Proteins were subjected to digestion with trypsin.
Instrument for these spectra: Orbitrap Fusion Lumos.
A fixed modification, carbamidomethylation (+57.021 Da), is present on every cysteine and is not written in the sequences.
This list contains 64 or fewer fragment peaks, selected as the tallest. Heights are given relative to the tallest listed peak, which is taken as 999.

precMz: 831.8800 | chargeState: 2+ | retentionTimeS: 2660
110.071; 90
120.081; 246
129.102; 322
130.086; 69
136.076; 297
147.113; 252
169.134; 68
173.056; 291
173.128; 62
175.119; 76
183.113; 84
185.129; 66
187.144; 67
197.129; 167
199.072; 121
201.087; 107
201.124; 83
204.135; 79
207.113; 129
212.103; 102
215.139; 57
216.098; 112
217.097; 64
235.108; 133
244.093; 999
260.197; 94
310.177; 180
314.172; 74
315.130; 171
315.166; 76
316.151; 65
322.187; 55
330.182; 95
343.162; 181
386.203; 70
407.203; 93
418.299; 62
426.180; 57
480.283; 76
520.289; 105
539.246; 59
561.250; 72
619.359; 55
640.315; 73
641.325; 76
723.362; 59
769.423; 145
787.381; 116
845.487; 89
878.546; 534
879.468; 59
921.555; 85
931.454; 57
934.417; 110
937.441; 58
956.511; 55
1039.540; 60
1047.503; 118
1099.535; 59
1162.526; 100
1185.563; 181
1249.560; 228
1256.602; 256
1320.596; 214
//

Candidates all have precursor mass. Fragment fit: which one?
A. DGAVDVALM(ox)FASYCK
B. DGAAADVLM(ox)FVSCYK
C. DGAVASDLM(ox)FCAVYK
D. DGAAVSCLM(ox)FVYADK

C fits best.

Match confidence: high
Peak assignments: F immonium (120.081), y1-H2O (129.102), y1-NH3 (130.086), Y immonium (136.076), y1 (147.113), b2 (173.056), a3 (216.098), b3 (244.093), y2 (310.177), a4 (315.166), int SDL (316.151), b4 (343.162), y4 (480.283), y5 (640.315), y6 (787.381), y7 (934.417), y8 (1047.503), y9 (1162.526), y10-CH4SO (1185.563), y10 (1249.560), y11-CH4SO (1256.602), y11 (1320.596)